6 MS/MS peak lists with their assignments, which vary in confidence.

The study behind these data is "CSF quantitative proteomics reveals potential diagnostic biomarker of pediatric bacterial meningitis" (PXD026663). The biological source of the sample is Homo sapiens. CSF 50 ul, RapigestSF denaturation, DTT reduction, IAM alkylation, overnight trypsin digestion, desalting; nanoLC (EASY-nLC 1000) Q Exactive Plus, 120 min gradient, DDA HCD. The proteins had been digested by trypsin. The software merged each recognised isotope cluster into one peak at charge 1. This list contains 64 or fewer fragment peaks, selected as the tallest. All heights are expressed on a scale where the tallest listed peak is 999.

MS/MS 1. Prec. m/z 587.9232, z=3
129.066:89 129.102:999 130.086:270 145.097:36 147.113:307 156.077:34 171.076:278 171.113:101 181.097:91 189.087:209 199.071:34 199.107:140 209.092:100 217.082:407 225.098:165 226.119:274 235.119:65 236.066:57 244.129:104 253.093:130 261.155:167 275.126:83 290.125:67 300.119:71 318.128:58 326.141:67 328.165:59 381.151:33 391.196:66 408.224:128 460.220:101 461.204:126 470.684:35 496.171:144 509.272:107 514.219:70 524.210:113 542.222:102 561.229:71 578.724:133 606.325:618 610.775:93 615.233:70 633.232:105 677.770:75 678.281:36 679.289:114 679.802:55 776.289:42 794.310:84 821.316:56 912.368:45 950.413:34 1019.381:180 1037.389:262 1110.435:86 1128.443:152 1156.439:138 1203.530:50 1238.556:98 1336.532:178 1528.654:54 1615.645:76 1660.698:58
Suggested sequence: TDTSHHDQD(-h2o)HPTFNK [toss-up]; else TDTSHHD(-h2o)QDHPTFNK [long shot]
Too few site-determining ions to place the modification firmly.
Protein match: Alpha-1-antitrypsin (SERPINA1, P01009)
Marked peaks (top candidate):
m/z 147.113: y_1
m/z 261.155: y_2
m/z 408.224: y_3
m/z 509.272: y_4
m/z 606.325: y_5
m/z 610.775: y_10^2
m/z 1660.698: y_14
m/z 217.082: b_2
m/z 318.128: b_3
m/z 542.222: b_5
m/z 794.310: b_7
m/z 1019.381: b_9
m/z 1156.439: b_10
m/z 578.724: b_10^2
m/z 677.770: b_12^2
m/z 1615.645: b_14
m/z 129.102: y_1-H2O
m/z 130.086: y_1-NH3
m/z 244.129: y_2-NH3
m/z 391.196: y_3-NH3
m/z 1528.654: y_13-NH3
m/z 199.071: b_2-H2O
m/z 300.119: b_3-H2O
m/z 524.210: b_5-H2O
m/z 776.289: b_7-H2O
m/z 1336.532: b_12-H2O
m/z 189.087: a_2
m/z 1128.443: a_10
m/z 171.113: internal PT-CO
m/z 181.097: internal PT-H2O
m/z 199.107: internal PT
m/z 225.098: internal SH
m/z 235.119: internal HP
m/z 253.093: internal HD
m/z 275.126: internal HH
m/z 381.151: internal HDQ
m/z 460.220: internal PTFN

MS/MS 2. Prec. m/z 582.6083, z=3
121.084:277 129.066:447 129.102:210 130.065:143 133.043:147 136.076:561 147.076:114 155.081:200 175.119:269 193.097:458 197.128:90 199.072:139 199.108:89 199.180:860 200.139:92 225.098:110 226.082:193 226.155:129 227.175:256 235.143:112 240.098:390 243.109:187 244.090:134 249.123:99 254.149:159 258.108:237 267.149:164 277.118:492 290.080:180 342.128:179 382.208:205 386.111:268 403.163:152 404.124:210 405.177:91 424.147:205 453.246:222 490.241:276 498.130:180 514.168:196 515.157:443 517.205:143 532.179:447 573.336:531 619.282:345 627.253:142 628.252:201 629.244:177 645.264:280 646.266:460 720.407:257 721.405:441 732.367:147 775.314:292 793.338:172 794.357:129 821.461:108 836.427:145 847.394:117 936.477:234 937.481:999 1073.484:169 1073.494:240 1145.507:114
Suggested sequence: GYPGVQAPEDLEWER [very likely]
Explained intensity: 15%
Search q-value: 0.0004
Protein match: Secretogranin-1 (CHGB, P05060)
Residues whose order the peaks leave open: G1-A7, P8-E9, W13-E14
Marked peaks:
m/z 175.119: y_1
m/z 490.241: y_3
m/z 619.282: y_4
m/z 732.367: y_5
m/z 847.394: y_6
m/z 1073.494: y_8
m/z 193.097: a_2
m/z 136.076: imm Y

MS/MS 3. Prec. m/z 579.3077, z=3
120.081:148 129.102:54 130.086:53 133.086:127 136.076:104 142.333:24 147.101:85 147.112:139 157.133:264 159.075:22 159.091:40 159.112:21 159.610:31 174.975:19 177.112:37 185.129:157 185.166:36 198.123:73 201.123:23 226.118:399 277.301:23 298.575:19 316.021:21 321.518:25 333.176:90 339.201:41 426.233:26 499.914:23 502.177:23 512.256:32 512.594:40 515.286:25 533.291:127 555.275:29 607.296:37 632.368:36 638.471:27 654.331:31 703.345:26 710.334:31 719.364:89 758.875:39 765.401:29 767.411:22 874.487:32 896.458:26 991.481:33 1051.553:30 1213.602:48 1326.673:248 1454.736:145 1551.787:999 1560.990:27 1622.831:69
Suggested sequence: IAPQLSTEELVSLGEK plus a sodium ion in place of a proton (+21.982 Da), site not determined [very likely]
Protein match: Afamin (AFM, P43652)
Marked peaks:
m/z 147.112: y_1
m/z 333.176: y_3
m/z 533.291: y_5
m/z 632.368: y_6
m/z 874.487: y_8
m/z 1213.602: y_11
m/z 607.296: y_11^2
m/z 1326.673: y_12
m/z 1454.736: y_13
m/z 1551.787: y_14
m/z 1622.831: y_15
m/z 185.129: b_2
m/z 991.481: b_9
m/z 129.102: y_1-H2O
m/z 130.086: y_1-NH3
m/z 515.286: y_5-H2O
m/z 555.275: y_10-NH3^2
m/z 719.364: y_13-NH3^2
m/z 157.133: a_2
m/z 198.123: internal PQ-CO
m/z 201.123: internal LS
m/z 226.118: internal PQ
m/z 339.201: internal PQL
m/z 426.233: internal PQLS

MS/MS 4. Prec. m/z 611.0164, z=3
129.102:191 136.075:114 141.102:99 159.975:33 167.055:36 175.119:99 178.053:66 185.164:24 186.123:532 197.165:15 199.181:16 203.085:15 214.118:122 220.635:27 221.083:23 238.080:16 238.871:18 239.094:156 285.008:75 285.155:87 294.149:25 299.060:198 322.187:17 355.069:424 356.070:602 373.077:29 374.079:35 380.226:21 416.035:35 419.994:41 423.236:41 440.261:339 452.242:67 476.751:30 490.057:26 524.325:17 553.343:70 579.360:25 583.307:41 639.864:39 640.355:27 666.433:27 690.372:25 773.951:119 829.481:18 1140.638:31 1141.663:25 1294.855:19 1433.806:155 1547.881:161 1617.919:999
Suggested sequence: (cam)-GVALHRPDVYLLPPAR [toss-up]
Marked peaks:
m/z 175.119: y_1
m/z 440.261: y_4
m/z 220.635: y_4^2
m/z 553.343: y_5
m/z 666.433: y_6
m/z 1140.638: y_10
m/z 1433.806: y_12
m/z 773.951: y_13^2
m/z 1617.919: y_14
m/z 214.118: b_2
m/z 285.155: b_3
m/z 452.242: b_8^2
m/z 583.307: b_10^2
m/z 423.236: y_4-NH3
m/z 639.864: y_11-H2O^2
m/z 640.355: y_11-NH3^2
m/z 380.226: b_4-H2O
m/z 186.123: a_2
m/z 322.187: internal ALH
m/z 136.075: imm Y

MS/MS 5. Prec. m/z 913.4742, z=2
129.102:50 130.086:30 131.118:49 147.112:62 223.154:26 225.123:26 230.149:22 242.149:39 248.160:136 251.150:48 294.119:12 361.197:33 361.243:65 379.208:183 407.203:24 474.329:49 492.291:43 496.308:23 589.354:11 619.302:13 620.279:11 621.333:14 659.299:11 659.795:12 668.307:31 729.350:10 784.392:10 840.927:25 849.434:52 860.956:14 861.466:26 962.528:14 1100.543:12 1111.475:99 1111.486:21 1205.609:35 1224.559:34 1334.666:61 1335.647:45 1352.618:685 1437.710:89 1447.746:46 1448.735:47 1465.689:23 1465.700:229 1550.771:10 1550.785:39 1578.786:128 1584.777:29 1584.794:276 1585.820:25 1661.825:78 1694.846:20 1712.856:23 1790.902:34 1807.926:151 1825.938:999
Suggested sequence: unknown

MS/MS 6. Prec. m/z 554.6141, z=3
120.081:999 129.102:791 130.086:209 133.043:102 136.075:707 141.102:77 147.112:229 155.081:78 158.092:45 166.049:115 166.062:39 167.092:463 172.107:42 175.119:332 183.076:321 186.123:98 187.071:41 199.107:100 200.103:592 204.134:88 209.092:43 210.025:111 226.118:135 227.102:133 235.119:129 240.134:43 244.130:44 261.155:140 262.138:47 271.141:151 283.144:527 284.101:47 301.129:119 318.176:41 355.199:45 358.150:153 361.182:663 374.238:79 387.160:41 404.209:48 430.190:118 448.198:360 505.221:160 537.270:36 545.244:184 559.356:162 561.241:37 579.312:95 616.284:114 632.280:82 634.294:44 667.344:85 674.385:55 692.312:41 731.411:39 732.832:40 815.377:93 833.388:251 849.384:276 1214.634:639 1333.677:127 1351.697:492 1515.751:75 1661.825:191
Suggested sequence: FYHPEK(cam)EDGKLNK [long shot]; else FYHPE(cam)KEDGKLNK [long shot]; else FYHPEKE(cam)DGKLNK [long shot]
Too few site-determining ions to place the modification firmly.
Marked peaks (top candidate):
m/z 147.112: y_1
m/z 261.155: y_2
m/z 374.238: y_3
m/z 559.356: y_5
m/z 674.385: y_6
m/z 1214.634: y_10
m/z 1351.697: y_11
m/z 448.198: b_3
m/z 545.244: b_4
m/z 129.102: y_1-H2O
m/z 130.086: y_1-NH3
m/z 244.130: y_2-NH3
m/z 1333.677: y_11-H2O
m/z 667.344: y_11-H2O^2
m/z 430.190: b_3-H2O
m/z 283.144: a_2
m/z 1661.825: p
m/z 186.123: internal GK
m/z 199.107: internal PE-CO
m/z 209.092: internal PE-H2O
m/z 227.102: internal PE
m/z 235.119: internal HP
m/z 301.129: internal YH
m/z 120.081: imm F
m/z 136.075: imm Y